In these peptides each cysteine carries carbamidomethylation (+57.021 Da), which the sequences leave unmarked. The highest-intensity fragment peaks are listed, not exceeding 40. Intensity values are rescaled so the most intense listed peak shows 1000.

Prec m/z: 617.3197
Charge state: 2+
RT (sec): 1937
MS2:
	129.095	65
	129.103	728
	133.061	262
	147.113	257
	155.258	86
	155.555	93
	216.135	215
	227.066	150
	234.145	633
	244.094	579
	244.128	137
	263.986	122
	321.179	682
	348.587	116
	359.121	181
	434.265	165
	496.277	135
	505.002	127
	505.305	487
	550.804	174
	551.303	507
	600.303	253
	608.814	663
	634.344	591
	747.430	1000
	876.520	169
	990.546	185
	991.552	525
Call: DQDKIEALSSK 99%
Modifications: none; Molecular formula: C51H88N14O21; Monoisotopic mass: 1232.6248 Da; Mass error: +0.0 ppm; Intensity explained: 80%; Backbone bonds with an ion: 9 of 10; Organism: Homo sapiens; Precursor neutral mass: 1232.625 Da; Order not fixed by the main ion series: D1-Q2
Fragment matches: 747.430 = y(7), 129.103 = y(1)-H2O, 321.179 = y(3), 608.814 = p-NH3(2+), 234.145 = y(2), 634.344 = y(6), 244.094 = b(2), 551.303 = y(10)-NH3(2+), 505.305 = y(5), 147.113 = y(1), 600.303 = b(5), 216.135 = y(2)-H2O, 990.546 = y(9), 359.121 = b(3), 550.804 = y(10)-H2O(2+), 434.265 = y(4), 227.066 = b(2)-NH3

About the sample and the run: The sample under study is from Homo sapiens. Fragmentation = HCD.